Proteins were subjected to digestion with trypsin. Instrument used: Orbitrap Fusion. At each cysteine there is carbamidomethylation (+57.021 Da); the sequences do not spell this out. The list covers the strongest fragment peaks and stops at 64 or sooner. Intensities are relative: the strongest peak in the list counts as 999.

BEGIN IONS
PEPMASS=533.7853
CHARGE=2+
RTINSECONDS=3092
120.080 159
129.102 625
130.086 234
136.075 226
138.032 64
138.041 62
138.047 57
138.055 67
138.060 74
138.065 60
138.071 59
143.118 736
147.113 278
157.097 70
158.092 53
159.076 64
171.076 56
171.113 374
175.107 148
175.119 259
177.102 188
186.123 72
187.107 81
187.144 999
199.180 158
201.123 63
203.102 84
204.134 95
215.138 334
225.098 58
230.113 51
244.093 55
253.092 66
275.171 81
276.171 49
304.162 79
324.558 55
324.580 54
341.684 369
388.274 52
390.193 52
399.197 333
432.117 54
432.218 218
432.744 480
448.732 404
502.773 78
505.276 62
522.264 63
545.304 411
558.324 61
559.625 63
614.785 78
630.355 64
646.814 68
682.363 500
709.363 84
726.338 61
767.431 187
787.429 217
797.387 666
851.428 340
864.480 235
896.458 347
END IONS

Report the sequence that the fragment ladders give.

The neutral mass of the precursor (m/z 533.7853, 2+) is 1065.556 Da.

y series, reading in from the C-terminus, initial value water plus a proton (19.018):
y1 175.119: +156.101 = R
y2 304.162: +129.043 = E
y3 432.218: +128.056 = Q
y4 545.304: +113.086 = L/I
y5 682.363: +137.059 = H
y6 797.387: +115.024 = D
y7 896.458: +99.071 = V
Spacing between the final y ion and MH+: 170.11 = possibly A + V, or G + L/I (order not shown)

For the b series, read from the N-terminus and start from a proton (1.007):
b2 171.113: +170.106 = possibly A + V, or G + L/I (order not shown)
b ion 522.264: +351.151 = unidentified residues

These singly charged ions give only part of the sequence: [gap 170.106]VDHLQER. Read L as L or I.

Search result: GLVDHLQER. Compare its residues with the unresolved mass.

The gap of 170.106 is GL, calculated 170.106.
Whole peptide: calculated 1065.557 Da, measured 1065.556.

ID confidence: very high
Peak assignments: 175.119 [y1]; 304.162 [y2]; 432.218 [y3]; 545.304 [y4]; 682.363 [y5]; 341.684 [y5 2+]; 797.387 [y6]; 399.197 [y6 2+]; 896.458 [y7]; 448.732 [y7 2+]; 505.276 [y8 2+]; 171.113 [b2]; 522.264 [b5]; 158.092 [y1-NH3]; 390.193 [y6-H2O 2+]; 143.118 [a2]; 225.098 [internal DH-CO]; 253.092 [internal DH]